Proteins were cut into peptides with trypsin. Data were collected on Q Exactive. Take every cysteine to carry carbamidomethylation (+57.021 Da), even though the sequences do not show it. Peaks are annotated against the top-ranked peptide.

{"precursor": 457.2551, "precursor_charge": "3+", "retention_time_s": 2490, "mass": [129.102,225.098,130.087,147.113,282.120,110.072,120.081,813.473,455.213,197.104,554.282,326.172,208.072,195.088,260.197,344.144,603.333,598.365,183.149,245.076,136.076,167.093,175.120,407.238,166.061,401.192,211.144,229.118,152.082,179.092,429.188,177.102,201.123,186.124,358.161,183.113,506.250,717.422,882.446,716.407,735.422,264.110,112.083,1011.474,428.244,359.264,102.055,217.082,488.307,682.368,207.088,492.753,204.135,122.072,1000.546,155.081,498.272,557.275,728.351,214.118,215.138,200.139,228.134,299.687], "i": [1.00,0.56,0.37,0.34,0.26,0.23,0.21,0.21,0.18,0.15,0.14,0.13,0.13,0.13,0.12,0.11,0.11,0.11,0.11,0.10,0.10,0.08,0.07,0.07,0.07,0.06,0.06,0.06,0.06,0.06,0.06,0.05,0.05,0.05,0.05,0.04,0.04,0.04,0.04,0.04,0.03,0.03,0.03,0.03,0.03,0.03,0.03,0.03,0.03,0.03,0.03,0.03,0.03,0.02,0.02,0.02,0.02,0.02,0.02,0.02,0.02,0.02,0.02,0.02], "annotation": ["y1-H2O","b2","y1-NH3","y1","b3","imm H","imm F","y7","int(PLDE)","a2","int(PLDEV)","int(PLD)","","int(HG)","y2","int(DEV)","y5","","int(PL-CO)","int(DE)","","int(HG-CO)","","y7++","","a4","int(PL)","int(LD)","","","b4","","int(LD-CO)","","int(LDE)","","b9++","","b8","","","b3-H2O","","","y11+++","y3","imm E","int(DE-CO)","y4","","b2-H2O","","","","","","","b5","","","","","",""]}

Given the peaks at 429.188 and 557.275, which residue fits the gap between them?
Here the gap is 128.087, a match for lysine (K) with its residue mass of 128.095.

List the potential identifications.
SHGFKPLDEVIK
Assignment confidence: 0.99
Competing matches: -